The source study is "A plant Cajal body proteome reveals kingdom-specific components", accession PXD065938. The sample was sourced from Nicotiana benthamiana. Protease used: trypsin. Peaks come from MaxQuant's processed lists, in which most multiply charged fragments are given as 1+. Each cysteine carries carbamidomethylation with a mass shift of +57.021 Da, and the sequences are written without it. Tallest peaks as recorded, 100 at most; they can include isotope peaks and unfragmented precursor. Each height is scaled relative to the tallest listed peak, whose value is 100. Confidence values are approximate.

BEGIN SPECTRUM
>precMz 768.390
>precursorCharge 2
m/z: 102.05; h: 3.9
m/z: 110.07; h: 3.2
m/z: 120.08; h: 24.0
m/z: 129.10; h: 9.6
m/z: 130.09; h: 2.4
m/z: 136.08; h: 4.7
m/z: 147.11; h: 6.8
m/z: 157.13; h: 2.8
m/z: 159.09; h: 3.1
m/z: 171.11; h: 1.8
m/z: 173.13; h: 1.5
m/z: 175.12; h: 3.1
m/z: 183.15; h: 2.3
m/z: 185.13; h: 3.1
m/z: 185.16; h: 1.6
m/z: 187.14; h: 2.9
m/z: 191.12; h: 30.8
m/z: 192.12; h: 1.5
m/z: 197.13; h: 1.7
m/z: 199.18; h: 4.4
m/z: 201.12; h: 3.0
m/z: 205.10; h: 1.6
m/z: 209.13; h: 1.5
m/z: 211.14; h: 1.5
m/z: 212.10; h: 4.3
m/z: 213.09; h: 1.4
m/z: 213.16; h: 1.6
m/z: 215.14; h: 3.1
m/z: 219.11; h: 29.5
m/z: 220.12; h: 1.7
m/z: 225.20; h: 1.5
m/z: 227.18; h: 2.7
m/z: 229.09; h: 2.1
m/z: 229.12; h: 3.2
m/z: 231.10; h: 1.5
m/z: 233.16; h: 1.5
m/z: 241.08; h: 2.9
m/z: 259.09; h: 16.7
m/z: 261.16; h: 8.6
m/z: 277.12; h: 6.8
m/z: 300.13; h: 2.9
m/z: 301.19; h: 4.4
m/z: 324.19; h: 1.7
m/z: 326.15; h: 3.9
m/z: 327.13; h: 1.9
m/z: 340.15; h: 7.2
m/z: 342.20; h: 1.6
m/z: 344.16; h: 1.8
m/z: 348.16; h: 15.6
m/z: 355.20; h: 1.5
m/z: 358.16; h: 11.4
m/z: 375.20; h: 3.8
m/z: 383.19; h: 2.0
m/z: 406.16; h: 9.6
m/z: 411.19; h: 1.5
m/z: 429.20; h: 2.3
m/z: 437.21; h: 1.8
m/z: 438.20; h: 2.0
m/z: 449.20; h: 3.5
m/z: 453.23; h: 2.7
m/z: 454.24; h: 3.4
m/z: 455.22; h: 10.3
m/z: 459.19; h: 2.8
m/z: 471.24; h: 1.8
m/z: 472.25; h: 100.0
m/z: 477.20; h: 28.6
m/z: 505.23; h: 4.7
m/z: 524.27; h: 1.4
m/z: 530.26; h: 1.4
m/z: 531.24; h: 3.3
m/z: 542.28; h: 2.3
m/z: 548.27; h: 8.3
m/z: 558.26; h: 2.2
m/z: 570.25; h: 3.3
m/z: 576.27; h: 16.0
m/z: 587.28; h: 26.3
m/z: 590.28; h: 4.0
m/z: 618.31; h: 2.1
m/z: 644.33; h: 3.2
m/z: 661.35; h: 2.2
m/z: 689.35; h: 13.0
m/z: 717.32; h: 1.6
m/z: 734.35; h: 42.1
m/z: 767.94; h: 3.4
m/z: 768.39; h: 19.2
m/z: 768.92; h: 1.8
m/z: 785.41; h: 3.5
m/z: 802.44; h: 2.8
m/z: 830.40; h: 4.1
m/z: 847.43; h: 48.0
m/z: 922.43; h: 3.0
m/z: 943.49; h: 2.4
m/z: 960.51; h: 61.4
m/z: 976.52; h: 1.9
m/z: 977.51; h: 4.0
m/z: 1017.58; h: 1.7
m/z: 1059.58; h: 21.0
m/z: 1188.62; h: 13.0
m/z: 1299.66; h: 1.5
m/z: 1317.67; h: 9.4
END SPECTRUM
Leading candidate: AFEEVLLFDPNNK (confidence 0.99)
Molecular formula: C71H106N16O22
Calculated monoisotopic mass: 1534.7668 Da
Observed mass: 1534.765 Da
Residues the ladder does not order: A1-F2
Assigned peaks:
mz,ion
147.11,y1
261.16,y2
375.20,y3
472.25,y4
587.28,y5
734.35,y6
847.43,y7
960.51,y8
1059.58,y9
1188.62,y10
1317.67,y11
219.11,b2
348.16,b3
477.20,b4
576.27,b5
689.35,b6
802.44,b7
129.10,y1-H2O
130.09,y1-NH3
454.24,y4-H2O
455.22,y4-NH3
570.25,y5-NH3
717.32,y6-NH3
830.40,y7-NH3
943.49,y8-NH3
1299.66,y11-H2O
459.19,b4-H2O
558.26,b5-H2O
191.12,a2
449.20,a4
548.27,a5
661.35,a6
768.39,precursor++
185.16,int(VL-CO)
199.18,int(LL-CO)
201.12,int(EV-CO)
212.10,int(PN)
213.09,int(DP)
213.16,int(VL)
227.18,int(LL)
229.09,int(NN)
229.12,int(EV)
231.10,int(EE-CO)
241.08,int(EE-H2O)
259.09,int(EE)
277.12,int(FE)
324.19,int(EVL-H2O)
326.15,int(PNN)
327.13,int(DPN)
340.15,int(EEV-H2O)
342.20,int(EVL)
358.16,int(EEV)
406.16,int(FEE)
471.24,int(EEVL)
505.23,int(FEEV)
102.05,E immonium
120.08,F immonium
192.12,a2 iso1
220.12,b2 iso1